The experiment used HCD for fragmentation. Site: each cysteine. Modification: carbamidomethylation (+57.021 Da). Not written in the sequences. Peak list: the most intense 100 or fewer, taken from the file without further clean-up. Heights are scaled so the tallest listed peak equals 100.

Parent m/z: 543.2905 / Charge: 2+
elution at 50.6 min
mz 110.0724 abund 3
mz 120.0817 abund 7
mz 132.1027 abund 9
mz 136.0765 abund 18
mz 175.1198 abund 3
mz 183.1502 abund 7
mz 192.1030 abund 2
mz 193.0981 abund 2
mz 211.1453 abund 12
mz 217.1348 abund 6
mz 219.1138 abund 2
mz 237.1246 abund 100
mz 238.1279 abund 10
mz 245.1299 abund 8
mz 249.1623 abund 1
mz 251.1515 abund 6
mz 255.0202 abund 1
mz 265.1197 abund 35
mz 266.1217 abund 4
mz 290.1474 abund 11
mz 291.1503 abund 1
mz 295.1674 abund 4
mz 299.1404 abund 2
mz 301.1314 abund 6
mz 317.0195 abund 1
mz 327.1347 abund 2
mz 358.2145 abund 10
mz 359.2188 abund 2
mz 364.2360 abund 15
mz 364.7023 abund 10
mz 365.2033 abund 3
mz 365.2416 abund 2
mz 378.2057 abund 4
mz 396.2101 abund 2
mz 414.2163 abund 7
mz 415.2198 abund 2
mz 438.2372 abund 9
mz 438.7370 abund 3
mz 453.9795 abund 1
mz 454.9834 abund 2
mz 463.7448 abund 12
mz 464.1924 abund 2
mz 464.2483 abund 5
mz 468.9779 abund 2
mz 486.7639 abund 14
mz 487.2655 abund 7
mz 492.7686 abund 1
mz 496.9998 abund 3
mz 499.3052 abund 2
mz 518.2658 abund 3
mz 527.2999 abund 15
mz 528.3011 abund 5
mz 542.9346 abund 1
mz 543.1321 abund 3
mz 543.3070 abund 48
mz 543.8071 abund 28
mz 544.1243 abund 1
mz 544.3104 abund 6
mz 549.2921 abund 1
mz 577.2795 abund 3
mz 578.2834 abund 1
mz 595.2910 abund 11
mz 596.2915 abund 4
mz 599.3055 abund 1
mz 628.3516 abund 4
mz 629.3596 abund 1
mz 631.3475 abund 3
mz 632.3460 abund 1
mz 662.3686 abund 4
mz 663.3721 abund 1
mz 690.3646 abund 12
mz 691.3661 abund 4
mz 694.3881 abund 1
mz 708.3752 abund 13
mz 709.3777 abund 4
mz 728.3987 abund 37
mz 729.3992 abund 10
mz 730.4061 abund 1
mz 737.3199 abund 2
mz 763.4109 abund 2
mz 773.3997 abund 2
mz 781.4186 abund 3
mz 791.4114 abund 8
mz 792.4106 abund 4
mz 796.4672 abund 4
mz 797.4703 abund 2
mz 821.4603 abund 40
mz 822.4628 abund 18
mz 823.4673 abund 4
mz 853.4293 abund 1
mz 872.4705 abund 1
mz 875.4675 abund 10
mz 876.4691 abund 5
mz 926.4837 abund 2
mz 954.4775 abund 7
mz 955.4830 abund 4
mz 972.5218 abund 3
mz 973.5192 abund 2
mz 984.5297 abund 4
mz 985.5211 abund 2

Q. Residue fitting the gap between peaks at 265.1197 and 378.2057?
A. The step is 113.0860; leucine or isoleucine (L/I) has residue mass 113.0841 and matches it.

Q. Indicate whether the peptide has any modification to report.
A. No reportable modification.

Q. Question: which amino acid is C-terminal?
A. Residue: leucine or isoleucine (L/I).

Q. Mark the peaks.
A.
110.07 → Imm-H
132.10 → y1+
136.08 → Imm-Y
237.12 → a2+
238.13 → a2+ isotope
251.15 → int IH
265.12 → b2+
266.12 → b2+ isotope
295.17 → y2+
299.14 → int YY-CO
301.13 → int HY
327.13 → int YY
364.24 → int IIH
365.24 → int IIH isotope
378.21 → b3+
396.21 → b6++
414.22 → int IHY
415.22 → int IHY isotope
464.19 → int HYY
492.77 → y7++
527.30 → int YIIH
528.30 → int YIIH isotope
577.28 → y4-H2O+
578.28 → y4-H2O+ isotope
595.29 → y4+
596.29 → y4+ isotope
628.35 → b5+
629.36 → b5+ isotope
708.38 → y5+
709.38 → y5+ isotope
773.40 → b6-H2O+
791.41 → b6+
792.41 → b6+ isotope
821.46 → y6+
822.46 → y6+ isotope
823.47 → y6+ 2nd isotope
926.48 → a7+
954.48 → b7+
955.48 → b7+ isotope
984.53 → y7+

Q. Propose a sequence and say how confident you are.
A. TYIIHYYL
Assignment confidence: firm, 99%

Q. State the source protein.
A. EF-hand domain-containing protein 1 (EFHC1, Q5JVL4), residues 261 to 268.

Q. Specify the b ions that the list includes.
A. b2, b3, b5, b6 and b7.